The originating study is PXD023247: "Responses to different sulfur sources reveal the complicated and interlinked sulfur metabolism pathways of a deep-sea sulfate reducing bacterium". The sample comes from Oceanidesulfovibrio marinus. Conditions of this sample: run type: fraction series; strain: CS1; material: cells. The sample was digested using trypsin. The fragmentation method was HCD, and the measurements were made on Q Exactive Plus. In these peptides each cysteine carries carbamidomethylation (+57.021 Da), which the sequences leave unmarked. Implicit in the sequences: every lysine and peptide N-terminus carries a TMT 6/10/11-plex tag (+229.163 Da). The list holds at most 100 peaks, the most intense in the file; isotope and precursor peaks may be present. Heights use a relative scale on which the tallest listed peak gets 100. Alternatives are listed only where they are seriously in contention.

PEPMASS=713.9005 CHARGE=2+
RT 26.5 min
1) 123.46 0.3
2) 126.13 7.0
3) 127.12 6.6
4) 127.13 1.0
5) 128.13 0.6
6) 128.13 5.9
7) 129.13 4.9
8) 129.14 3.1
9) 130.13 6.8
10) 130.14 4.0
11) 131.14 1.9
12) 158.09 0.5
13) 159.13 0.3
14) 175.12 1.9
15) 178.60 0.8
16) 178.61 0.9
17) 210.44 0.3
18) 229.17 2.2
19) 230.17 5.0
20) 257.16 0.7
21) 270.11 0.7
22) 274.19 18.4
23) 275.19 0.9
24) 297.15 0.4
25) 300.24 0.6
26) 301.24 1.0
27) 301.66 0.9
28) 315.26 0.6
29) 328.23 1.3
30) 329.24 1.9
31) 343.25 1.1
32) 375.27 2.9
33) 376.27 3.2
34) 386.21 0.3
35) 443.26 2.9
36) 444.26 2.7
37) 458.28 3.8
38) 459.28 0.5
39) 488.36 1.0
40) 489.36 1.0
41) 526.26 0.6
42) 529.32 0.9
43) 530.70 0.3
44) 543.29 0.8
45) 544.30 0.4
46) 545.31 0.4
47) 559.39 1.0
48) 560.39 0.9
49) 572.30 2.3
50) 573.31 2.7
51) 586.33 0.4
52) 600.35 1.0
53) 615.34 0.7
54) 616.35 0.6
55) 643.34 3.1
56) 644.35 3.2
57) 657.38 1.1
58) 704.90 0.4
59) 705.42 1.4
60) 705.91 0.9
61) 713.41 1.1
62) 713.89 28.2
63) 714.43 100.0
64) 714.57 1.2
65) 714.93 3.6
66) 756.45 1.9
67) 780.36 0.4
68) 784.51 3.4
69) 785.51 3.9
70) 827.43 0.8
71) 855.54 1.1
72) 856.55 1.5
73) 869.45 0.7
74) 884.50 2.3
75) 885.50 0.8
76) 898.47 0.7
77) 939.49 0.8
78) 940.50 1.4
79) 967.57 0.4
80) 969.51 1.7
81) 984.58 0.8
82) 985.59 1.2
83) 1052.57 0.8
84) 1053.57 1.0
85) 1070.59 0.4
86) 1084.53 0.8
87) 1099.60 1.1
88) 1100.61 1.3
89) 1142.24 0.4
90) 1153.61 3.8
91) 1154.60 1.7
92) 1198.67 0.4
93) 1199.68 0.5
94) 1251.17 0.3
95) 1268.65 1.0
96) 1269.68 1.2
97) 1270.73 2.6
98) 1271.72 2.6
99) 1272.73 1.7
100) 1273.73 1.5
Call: LDAAGVQPGDVR (confidence 99%)
Calculated mass: 1425.7779 Da; Mass error: +6.0 ppm; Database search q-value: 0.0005; Protein match: Phenylacetate-coenzyme A ligase (DQK91_03350, A0A6P1ZJE3); Position in protein: 42-53; Species: Oceanidesulfovibrio marinus
Ion assignments: y1 at 175.12, y2 at 274.19, y5 at 543.29, y8 at 827.43, y9 at 898.47, y10 at 969.51, y11 at 1084.53, b1 at 343.25, b2 at 458.28, b3 at 529.32, b4 at 600.35, b5 at 657.38, b6 at 756.45, b7 at 884.50, b10 at 1153.61, y1-NH3 at 158.09, y2-NH3 at 257.16, y5-NH3 at 526.26, a1 at 315.26, precursor-H2O++ at 704.90, precursor++ at 713.89, int PGD at 270.11, whole tag at 230.17, reporter ion at 126.13, reporter ion at 127.12, reporter ion at 127.13, reporter ion at 128.13, reporter ion at 128.13, reporter ion at 129.13, reporter ion at 129.14, reporter ion at 130.13, reporter ion at 130.14, reporter ion at 131.14, y2 13C at 275.19, b2 13C at 459.28, b7 13C at 885.50, b10 13C at 1154.60